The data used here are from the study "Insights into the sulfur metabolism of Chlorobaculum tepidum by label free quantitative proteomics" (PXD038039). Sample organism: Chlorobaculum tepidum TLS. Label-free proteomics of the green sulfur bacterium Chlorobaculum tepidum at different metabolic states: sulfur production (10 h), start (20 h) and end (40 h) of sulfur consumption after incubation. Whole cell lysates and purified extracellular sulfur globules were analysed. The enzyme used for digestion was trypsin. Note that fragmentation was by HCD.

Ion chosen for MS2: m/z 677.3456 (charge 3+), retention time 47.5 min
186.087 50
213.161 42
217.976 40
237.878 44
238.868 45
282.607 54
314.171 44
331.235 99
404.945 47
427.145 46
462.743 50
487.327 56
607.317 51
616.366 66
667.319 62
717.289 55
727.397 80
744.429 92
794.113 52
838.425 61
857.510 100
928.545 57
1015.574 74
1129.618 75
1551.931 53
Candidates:
1. ANEEMAAAINSALQEGVALK [99%]
Modifications: none
Formula: C85H144N24O31S
Error: -0.0 ppm
Backbone bonds with an ion: 10 of 19
From protein: magnesium chelatase (CT1955, H2VFJ5)
Measured neutral mass: 2029.015 Da
Annotation:
mz,ion
186.087,b_2
331.235,y_3
427.145,b_4-NH3
487.327,y_5
616.366,y_6
717.289,b_7
727.397,y_7-NH3
744.429,y_7
857.510,y_8
928.545,y_9
1015.574,y_10
1129.618,y_11